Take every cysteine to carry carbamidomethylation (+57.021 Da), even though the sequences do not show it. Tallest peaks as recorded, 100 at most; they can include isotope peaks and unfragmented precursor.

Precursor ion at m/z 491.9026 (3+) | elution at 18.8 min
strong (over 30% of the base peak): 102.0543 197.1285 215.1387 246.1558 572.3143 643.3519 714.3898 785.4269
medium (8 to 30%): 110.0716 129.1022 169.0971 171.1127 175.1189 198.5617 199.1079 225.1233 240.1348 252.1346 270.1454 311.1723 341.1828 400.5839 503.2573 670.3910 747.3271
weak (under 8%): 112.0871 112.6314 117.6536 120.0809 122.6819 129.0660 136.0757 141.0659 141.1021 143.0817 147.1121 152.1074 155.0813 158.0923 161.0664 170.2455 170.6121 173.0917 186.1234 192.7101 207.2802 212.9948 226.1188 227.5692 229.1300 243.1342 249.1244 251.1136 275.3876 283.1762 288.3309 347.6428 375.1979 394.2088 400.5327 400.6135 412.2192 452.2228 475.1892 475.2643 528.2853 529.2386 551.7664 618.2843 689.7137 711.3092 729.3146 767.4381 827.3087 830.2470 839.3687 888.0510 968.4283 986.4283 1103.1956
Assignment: ELEAQREDQEAR (0.99)
Modifications: none | Matched intensity: 27% | Bonds covered: 9 of 11 | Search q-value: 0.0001 | Precursor neutral mass: 1472.686 Da
Explained peaks:
- 102.0543: a1
- 112.0871: imm(R-NH3)
- 158.0923: y1-NH3
- 175.1189: y1
- 215.1387: a2
- 225.1233: b2-H2O
- 229.1300: y2-NH3
- 243.1342: b2
- 246.1558: y2
- 252.1346: y4^2+
- 375.1979: y3
- 452.2228: y7^2+
- 503.2573: y4
- 529.2386: QRED internal
- 551.7664: y9^2+
- 618.2843: y5
- 729.3146: y6-H2O
- 747.3271: y6

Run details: Sample species: Schistosoma mansoni. Recorded for this sample: material: esophageal fragment; time: adult, 45 days after mouse infection. Cleavage enzyme: trypsin.